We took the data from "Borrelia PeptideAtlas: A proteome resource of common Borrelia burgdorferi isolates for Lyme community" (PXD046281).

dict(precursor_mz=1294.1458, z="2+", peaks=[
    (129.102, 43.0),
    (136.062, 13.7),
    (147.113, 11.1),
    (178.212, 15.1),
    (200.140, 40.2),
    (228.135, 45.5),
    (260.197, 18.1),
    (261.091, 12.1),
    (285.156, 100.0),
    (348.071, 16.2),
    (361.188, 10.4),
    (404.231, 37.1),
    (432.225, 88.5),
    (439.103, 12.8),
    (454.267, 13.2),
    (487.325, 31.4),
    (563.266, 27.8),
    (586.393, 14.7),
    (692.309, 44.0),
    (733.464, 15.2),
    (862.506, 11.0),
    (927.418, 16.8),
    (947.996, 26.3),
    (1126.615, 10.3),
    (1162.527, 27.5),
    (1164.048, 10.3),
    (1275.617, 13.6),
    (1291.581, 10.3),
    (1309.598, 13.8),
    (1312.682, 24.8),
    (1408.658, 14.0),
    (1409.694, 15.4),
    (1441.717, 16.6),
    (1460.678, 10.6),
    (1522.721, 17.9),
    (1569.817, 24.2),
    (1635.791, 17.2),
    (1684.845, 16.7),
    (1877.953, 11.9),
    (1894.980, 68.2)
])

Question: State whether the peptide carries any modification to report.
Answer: Yes, it carries acetylation on the N-terminus and oxidation on M5.

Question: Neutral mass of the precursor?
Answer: 2586.277 Da, the result of (m/z minus 1.00728) times 2.

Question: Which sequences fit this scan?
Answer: [Acetyl]-VAGFM[Oxidation]EPLDKEGETYEFVNLIK
How sure: fairly confident

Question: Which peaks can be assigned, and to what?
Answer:
m/z 147.113: y1 +K
m/z 260.197: y2 +I
m/z 487.325: y4 +NL
m/z 586.393: y5 +V
m/z 733.464: y6 +F
m/z 862.506: y7 +E
m/z 1126.615: y9 +TY
m/z 1312.682: y11 +GE
m/z 1441.717: y12 +E
m/z 1569.817: y13 +K
m/z 1684.845: y14 +D
m/z 1894.980: y16 +PL
m/z 947.996: y16(2+)
m/z 129.102: y1-18
m/z 1877.953: y16-17
m/z 361.188: int(FVN)
m/z 454.267: int(PLDK)

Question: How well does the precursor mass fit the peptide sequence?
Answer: The calculated m/z comes out at 1294.1355, for an error of +8.0 ppm.